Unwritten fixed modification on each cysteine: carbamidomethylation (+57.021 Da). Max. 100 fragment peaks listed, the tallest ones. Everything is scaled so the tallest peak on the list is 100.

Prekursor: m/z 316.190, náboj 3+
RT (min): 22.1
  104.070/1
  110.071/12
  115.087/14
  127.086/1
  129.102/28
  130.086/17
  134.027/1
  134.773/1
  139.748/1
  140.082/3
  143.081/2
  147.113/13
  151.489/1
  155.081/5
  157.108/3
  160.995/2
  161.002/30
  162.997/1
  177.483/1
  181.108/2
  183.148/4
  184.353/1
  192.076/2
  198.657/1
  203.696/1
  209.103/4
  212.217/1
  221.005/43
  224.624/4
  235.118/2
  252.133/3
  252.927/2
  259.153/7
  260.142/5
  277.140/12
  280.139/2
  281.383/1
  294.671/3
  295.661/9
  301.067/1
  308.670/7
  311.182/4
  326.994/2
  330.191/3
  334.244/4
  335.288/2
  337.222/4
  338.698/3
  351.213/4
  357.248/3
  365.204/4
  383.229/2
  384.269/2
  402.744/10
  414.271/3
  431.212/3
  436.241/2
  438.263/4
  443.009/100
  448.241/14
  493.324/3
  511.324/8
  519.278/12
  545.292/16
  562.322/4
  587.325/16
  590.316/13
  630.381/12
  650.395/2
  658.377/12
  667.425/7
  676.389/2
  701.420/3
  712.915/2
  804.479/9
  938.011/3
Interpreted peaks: 147.113 = y1 +K, 357.248 = y3 +PL, 414.271 = y4 +G, 511.324 = y5 +P, 667.425 = y6 +R, 804.479 = y7 +H, 402.744 = y7²⁺, 438.263 = y8²⁺ +A, 143.081 = b2 +AA, 280.139 = b3 +H, 436.241 = b4 +R, 590.316 = b6 +PG, 295.661 = b6²⁺, 129.102 = y1-H2O, 130.086 = y1-NH3, 650.395 = y6-NH3, 115.087 = a2, 562.322 = a6, 252.133 = int(PGP), 311.182 = int(RPG), 365.204 = int(AHR), 448.241 = int(HRPG), 110.071 = H immonium
Best hit: AAHRPGPLK (high)
Elemental formula: C42H71N15O10 | Calculated mass: 945.5508 Da | Matched intensity: 34% | Cleavages seen: 7 of 8 | Species: Homo sapiens | Precursor neutral mass: 945.548 Da | Order taken from the database: P7-L8

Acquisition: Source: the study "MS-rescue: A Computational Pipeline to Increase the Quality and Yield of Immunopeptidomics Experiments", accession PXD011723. The specimen is from Homo sapiens. Conditions of this sample: strain: Jurkat; material: cells; health: T-cell acute lymphoblastic leukemia; treatment: lysis with Triton X-100; dose: 0.113% (w/v); detergent concentration: high relative to critical micelle concentration; extract: HLA class I immunoprecipitation (W6/32); fraction: pooled odd fractions. Enzyme field: none; sample not digested. The instrument used was Orbitrap Fusion Lumos.